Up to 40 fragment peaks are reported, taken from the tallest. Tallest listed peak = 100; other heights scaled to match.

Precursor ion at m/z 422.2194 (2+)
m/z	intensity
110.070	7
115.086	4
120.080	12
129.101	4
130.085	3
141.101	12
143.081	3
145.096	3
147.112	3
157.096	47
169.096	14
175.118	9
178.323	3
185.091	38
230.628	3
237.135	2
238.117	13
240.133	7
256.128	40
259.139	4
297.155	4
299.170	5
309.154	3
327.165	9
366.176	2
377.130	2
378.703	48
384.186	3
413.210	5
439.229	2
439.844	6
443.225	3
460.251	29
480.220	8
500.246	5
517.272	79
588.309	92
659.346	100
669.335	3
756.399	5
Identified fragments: [(175.118, "y1+ +R"), (460.251, "y4+ +PST"), (230.628, "y4++"), (517.272, "y5+ +G"), (259.139, "y5++"), (588.309, "y6+ +A"), (659.346, "y7+ +A"), (756.399, "y8+ +P"), (378.703, "y8++"), (185.091, "b2+ +SP"), (256.128, "b3+ +A"), (327.165, "b4+ +A"), (384.186, "b5+ +G"), (443.225, "y4-NH3+"), (500.246, "y5-NH3+"), (238.117, "b3-H2O+"), (309.154, "b4-H2O+"), (366.176, "b5-H2O+"), (157.096, "a2+"), (299.170, "a4+"), (413.210, "precursor-H2O++"), (115.086, "internal AA-CO"), (141.101, "internal PA-CO"), (143.081, "internal AA"), (169.096, "internal PA"), (240.133, "internal PAA"), (297.155, "internal PAAG")]
Peptide matches:
1) SPAAGPSTR (very strong, 99%)
PTMs: none | Theoretical neutral mass: 842.4246 Da | Precursor error: -0.5 ppm | Explained intensity: 91% | Backbone bonds with an ion: 6 of 8 | Observed mass: 842.424 Da | Specificity: one end was not made by the enzyme

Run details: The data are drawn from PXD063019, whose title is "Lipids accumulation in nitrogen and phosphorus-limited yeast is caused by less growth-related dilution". The study's record names Yarrowia lipolytica and Rhodotorula toruloides. Sample details: strain: IFO0880; material: cells; method: label-free data-dependent acquisition, Orbitrap Fusion Lumos. Proteins were cut into peptides with trypsin. The peptide ions were fragmented by HCD.